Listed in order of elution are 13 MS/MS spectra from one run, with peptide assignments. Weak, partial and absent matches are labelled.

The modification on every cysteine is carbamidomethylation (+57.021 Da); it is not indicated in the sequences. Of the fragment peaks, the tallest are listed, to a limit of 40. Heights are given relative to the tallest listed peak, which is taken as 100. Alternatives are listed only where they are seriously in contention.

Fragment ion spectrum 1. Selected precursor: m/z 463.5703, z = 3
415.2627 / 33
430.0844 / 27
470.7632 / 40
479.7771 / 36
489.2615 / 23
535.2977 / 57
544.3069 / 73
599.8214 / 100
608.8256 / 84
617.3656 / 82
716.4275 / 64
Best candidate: GDEEELVKENVK (prob. 0.99)
Explained intensity: 89%
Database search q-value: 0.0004
Organism: Arabidopsis thaliana
Observed mass: 1387.689 Da
Stretches of unproven order: G1-D2, E9-K12
Peak assignments: 489.2615 [y(4)] | 617.3656 [y(5)] | 716.4275 [y(6)] | 415.2627 [y(7) 2+] | 479.7771 [y(8) 2+] | 544.3069 [y(9) 2+] | 608.8256 [y(10) 2+] | 535.2977 [y(9)-H2O 2+] | 599.8214 [y(10)-H2O 2+]

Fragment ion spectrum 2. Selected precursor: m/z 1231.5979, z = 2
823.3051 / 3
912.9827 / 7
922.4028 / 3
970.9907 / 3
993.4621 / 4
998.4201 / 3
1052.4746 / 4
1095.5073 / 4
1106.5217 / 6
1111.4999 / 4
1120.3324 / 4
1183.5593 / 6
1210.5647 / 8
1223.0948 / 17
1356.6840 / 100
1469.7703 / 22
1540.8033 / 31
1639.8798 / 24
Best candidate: GGSTGYDNAVALPAGGRGDEEELVK (prob. 0.90)
Explained intensity: 84%
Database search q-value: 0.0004
Organism: Arabidopsis thaliana
Observed mass: 2461.181 Da
Stretches of unproven order: G1-D7, N8-A9, P13-E22, L23-K25
Peak assignments: 1356.6840 [y(13)] | 1469.7703 [y(14)] | 1540.8033 [y(15)] | 1639.8798 [y(16)] | 912.9827 [y(18) 2+] | 922.4028 [b(10)] | 1106.5217 [b(12)] | 1052.4746 [b(22) 2+] | 1223.0948 [p-NH3 2+]

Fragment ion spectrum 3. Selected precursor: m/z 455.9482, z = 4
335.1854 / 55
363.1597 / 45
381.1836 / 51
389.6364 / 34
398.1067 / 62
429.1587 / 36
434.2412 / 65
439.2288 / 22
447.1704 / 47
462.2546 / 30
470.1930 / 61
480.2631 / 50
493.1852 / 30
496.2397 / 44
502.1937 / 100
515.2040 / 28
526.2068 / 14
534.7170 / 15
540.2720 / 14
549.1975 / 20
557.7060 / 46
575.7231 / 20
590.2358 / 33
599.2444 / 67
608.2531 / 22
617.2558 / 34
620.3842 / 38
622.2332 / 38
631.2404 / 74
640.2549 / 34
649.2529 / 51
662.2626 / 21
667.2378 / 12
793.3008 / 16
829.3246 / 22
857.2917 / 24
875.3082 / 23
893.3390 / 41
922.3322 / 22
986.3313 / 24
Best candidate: unknown
Observed mass: 1819.764 Da

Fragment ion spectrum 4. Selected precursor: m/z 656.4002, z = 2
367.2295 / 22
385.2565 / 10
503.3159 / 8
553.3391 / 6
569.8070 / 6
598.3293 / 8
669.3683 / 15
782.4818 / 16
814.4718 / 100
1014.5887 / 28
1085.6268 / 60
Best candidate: ILASIPVDLKDK (prob. 0.90)
Explained intensity: 78%
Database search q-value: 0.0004
Observed mass: 1310.786 Da
Stretches of unproven order: S4-I5, P6-D8, L9-K12
Peak assignments: 503.3159 [y(4)] | 814.4718 [y(7)] | 1014.5887 [y(9)] | 1085.6268 [y(10)] | 367.2295 [b(4)-H2O]

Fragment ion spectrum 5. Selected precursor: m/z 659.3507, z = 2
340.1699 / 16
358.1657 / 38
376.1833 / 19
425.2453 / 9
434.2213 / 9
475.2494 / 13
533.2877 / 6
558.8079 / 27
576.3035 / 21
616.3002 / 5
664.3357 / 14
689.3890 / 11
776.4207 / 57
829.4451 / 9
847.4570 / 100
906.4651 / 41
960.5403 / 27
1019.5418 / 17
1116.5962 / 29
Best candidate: EDLIASLTVNDK (prob. 0.99)
Explained intensity: 63%
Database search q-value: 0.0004
Observed mass: 1316.687 Da
Stretches of unproven order: E1-L3, N10-K12
Peak assignments: 376.1833 [y(3)] | 475.2494 [y(4)] | 576.3035 [y(5)] | 689.3890 [y(6)] | 776.4207 [y(7)] | 847.4570 [y(8)] | 960.5403 [y(9)] | 358.1657 [b(3)] | 829.4451 [y(8)-H2O]

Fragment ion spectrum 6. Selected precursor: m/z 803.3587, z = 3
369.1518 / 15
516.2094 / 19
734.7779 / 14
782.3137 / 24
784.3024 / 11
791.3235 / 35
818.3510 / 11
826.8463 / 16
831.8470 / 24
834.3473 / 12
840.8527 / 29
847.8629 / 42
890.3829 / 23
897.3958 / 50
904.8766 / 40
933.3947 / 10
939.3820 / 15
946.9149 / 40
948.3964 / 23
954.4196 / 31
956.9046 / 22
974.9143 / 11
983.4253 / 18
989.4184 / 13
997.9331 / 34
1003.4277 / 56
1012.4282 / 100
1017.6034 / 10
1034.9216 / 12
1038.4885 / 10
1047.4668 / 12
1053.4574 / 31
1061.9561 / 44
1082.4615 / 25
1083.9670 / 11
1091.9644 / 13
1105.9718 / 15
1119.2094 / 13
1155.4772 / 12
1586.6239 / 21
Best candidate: unknown
Observed mass: 2407.054 Da

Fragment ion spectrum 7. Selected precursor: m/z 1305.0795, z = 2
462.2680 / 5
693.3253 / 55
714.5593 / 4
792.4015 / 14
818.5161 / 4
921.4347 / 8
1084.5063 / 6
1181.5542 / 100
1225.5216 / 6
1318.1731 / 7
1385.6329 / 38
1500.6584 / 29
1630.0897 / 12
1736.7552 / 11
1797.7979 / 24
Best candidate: YVGGIEEDM(ox)VDGFPYEVPEEYR (prob. 0.90)
Explained intensity: 85%
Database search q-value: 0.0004
Observed mass: 2608.144 Da
Stretches of unproven order: Y1-V10, G12-F13, P18-R22
Peak assignments: 693.3253 [y(5)] | 792.4015 [y(6)] | 921.4347 [y(7)] | 1084.5063 [y(8)] | 1181.5542 [y(9)] | 1385.6329 [y(11)] | 1500.6584 [y(12)] | 1797.7979 [y(15)-CH4SO]

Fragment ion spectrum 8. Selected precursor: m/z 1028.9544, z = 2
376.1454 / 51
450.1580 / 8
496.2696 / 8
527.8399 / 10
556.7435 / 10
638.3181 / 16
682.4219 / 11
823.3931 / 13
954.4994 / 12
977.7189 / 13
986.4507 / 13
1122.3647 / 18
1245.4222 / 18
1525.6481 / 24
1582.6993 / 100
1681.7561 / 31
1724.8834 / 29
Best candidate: M(ox)DLVGNYDFYNAFQESK (prob. 0.90)
Explained intensity: 51%
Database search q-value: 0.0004
Observed mass: 2055.894 Da
Stretches of unproven order: M1-L3, N6-F9, N11-A12, F13-K17
Peak assignments: 638.3181 [y(5)] | 823.3931 [y(7)] | 986.4507 [y(8)] | 1525.6481 [y(12)] | 1582.6993 [y(13)] | 1681.7561 [y(14)]

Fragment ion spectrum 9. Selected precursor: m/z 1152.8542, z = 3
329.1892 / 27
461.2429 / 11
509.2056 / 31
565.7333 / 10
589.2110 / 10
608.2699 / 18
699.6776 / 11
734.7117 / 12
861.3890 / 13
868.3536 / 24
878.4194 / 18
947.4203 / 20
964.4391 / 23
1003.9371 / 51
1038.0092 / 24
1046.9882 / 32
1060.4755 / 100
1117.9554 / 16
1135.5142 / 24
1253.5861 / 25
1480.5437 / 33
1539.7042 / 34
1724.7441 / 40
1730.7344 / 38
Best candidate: no peptide assigned
Observed mass: 3455.541 Da

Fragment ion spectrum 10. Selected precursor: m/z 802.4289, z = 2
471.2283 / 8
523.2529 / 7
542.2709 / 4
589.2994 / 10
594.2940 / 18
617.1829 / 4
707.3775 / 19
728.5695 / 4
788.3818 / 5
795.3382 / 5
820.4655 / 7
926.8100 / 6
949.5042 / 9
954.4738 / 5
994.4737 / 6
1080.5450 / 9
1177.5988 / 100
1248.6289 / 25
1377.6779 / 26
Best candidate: ILEAPMEIIAGGDFK (prob. 0.99)
Explained intensity: 86%
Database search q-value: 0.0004
Observed mass: 1602.843 Da
Stretches of unproven order: G11-K15
Peak assignments: 523.2529 [y(5)] | 594.2940 [y(6)] | 707.3775 [y(7)] | 820.4655 [y(8)] | 949.5042 [y(9)] | 1080.5450 [y(10)] | 1177.5988 [y(11)] | 589.2994 [y(11) 2+] | 1248.6289 [y(12)] | 1377.6779 [y(13)] | 471.2283 [int. PMEI]

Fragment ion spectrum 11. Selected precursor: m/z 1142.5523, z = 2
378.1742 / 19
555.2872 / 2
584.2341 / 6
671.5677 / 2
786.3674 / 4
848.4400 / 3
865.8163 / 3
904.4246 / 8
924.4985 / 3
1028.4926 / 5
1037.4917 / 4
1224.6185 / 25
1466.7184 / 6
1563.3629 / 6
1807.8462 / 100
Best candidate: MVFVPEDGNAPVELDVYDFK (prob. 0.90)
Explained intensity: 78%
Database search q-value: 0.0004
Observed mass: 2283.090 Da
Stretches of unproven order: M1-V4, P5-D7, G8-A10, P11-V12, E13-L14, D15-K20
Peak assignments: 786.3674 [y(6)] | 1028.4926 [y(8)] | 1224.6185 [y(10)] | 1466.7184 [y(13)] | 1807.8462 [y(16)] | 904.4246 [y(16) 2+] | 584.2341 [int. PEDGNA]

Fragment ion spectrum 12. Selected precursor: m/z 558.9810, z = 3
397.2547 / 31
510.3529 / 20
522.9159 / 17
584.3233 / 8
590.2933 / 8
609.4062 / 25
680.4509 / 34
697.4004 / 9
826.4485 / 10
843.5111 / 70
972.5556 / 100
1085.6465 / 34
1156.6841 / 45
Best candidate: YAGVGAAIEYAVLHLK (prob. 0.90)
Explained intensity: 84%
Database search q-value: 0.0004
Observed mass: 1673.921 Da
Stretches of unproven order: Y1-A6, V12-L13, H14-K16
Peak assignments: 397.2547 [y(3)] | 609.4062 [y(5)] | 680.4509 [y(6)] | 843.5111 [y(7)] | 972.5556 [y(8)] | 1085.6465 [y(9)] | 1156.6841 [y(10)] | 590.2933 [b(7)]

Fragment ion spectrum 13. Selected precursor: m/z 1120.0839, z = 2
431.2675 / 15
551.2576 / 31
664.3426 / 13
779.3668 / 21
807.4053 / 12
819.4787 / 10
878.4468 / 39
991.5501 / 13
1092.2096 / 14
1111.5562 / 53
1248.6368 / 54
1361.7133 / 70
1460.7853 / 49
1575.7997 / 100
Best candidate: SGYTHM(ox)LKRGTIAWLFADR (prob. 0.50)
Observed mass: 2238.153 Da
Peak assignments: 807.4053 [y(6)] | 878.4468 [y(7)] | 991.5501 [y(8)] | 1248.6368 [b(11)] | 1361.7133 [b(12)] | 1111.5562 [p-NH3 2+]

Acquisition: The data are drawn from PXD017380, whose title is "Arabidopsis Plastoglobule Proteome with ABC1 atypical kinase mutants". Sample source (organism): Arabidopsis thaliana. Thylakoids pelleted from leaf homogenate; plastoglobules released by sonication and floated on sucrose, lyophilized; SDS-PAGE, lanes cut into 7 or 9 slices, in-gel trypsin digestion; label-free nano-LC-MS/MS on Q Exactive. Conditions of this sample: strain: Col-0; time: 2.5 weeks growth; medium: soil, 16 hour photoperiod. Proteins were proteolysed with trypsin. The measurements were made on Q Exactive.